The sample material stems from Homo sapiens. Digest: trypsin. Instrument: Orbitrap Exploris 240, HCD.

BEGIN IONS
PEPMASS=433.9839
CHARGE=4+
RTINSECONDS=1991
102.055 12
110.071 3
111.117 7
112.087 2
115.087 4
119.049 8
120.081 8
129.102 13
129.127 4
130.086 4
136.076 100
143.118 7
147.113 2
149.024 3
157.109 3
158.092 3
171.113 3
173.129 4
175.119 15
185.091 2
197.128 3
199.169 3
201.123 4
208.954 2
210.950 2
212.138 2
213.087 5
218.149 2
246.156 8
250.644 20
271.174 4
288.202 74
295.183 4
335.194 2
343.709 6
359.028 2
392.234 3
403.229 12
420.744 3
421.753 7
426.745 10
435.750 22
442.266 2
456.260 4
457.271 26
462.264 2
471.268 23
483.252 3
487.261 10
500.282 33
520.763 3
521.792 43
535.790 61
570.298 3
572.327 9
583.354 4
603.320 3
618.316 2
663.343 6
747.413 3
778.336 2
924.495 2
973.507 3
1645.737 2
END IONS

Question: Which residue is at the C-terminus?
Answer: Arginine, written R.

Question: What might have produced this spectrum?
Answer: RRLYPPSAEYPDLR
Confidence: very strong, 99%

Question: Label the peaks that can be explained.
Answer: 136.08 -> imm. Y, 288.20 -> y2, 535.79 -> b9^2, 500.28 -> y4, 471.27 -> b8^2, 435.75 -> b7^2, 250.64 -> y4^2, 175.12 -> y1, 403.23 -> y3, 102.06 -> imm. E, 426.75 -> b7-H2O^2, 572.33 -> b4-NH3, 343.71 -> b5^2, 663.34 -> y5, 213.09 -> int. PD, 295.18 -> b4^2, 271.17 -> y2-NH3, 157.11 -> b2^2, 158.09 -> y1-NH3, 392.23 -> b6^2, 483.25 -> y4-NH3, 462.26 -> b8-H2O^2, 185.09 -> int. PS, 924.50 -> b8-NH3, 112.09 -> imm. R-NH3, 335.19 -> b5-NH3^2